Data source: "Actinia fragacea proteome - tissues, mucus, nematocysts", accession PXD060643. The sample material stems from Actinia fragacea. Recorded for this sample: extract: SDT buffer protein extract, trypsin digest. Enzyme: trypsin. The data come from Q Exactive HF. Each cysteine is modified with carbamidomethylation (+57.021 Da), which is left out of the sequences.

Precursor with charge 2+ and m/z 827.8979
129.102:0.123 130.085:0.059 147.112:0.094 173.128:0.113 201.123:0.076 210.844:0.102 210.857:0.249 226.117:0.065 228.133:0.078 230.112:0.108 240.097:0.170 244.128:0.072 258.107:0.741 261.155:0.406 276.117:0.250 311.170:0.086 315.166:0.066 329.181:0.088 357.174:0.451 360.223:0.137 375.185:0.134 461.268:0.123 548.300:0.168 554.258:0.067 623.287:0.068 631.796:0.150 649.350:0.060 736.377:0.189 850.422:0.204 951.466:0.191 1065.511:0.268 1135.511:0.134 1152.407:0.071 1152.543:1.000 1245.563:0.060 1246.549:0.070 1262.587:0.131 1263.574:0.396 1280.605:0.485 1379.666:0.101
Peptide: SSTVQSNTNSTSTVNK (0.99)
Modifications: none
Calculated monoisotopic mass: 1653.7806 Da
Intensity explained: 86%
Backbone bonds with an ion: 13 of 15
From protein: E3 ubiquitin-protein ligase UBR4-like isoform X1 (LOC116290180, A0A6P8HBM5)
Position in protein: 1173-1188
Order taken from the database: S1-T3
Labelled peaks:
y11	1152.543
b3-H2O	258.107
y12	1280.605
b4-H2O	357.174
y2	261.155
y12-NH3	1263.574
y10	1065.511
b3	276.117
y8	850.422
y9	951.466
y7	736.377
y5	548.300
y12-H2O^2	631.796
y3	360.223
b4	375.185
y11-NH3	1135.511
y12-H2O	1262.587
y1-H2O	129.102
y4	461.268
int. TV-CO	173.128
y13	1379.666
y1	147.112
int. TVQ	329.181
int. TVQ-H2O	311.170
int. VQ	228.133
int. TV	201.123
y2-NH3	244.128
int. VQS	315.166
y6	649.350
y1-NH3	130.085